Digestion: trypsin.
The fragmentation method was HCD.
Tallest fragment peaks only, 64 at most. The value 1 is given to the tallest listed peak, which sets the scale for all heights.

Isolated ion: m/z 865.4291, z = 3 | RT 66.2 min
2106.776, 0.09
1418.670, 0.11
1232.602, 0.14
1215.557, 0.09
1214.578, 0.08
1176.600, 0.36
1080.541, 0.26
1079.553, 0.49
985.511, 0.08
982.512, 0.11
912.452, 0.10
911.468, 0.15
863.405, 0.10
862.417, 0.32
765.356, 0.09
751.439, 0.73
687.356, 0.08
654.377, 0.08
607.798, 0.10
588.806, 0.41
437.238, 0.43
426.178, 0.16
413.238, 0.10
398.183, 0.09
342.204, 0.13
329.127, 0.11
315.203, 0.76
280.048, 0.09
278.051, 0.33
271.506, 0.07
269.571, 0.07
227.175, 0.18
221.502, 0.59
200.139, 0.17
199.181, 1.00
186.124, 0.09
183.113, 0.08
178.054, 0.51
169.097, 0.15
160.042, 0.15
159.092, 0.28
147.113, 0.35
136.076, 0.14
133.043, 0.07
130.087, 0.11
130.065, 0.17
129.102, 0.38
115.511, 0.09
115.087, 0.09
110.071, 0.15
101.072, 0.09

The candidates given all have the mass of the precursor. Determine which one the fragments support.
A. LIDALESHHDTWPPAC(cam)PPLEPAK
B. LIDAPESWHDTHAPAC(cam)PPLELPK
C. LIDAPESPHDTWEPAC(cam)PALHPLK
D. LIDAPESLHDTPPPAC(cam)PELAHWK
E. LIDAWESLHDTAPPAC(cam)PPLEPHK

A.

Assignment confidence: 99%
Peak labels: 199.18 -> a2, 315.20 -> y3, 751.44 -> y7, 1079.55 -> y10, 437.24 -> int. PPLE, 588.81 -> y11++, 129.10 -> y1-H2O, 1176.60 -> y11, 147.11 -> y1, 159.09 -> immonium W, 227.18 -> b2, 200.14 -> y2-H2O, 426.18 -> int. PPAC(cam), 110.07 -> immonium H, 911.47 -> y8, 169.10 -> int. PA, 1232.60 -> b11, 342.20 -> b3, 982.51 -> y9, 130.09 -> y1-NH3, 329.13 -> int. PAC(cam), 1418.67 -> b12, 413.24 -> b4, 607.80 -> b11-H2O++, 1215.56 -> b22-H2O++, 1214.58 -> b11-H2O, 654.38 -> y6, 133.04 -> immonium C(cam)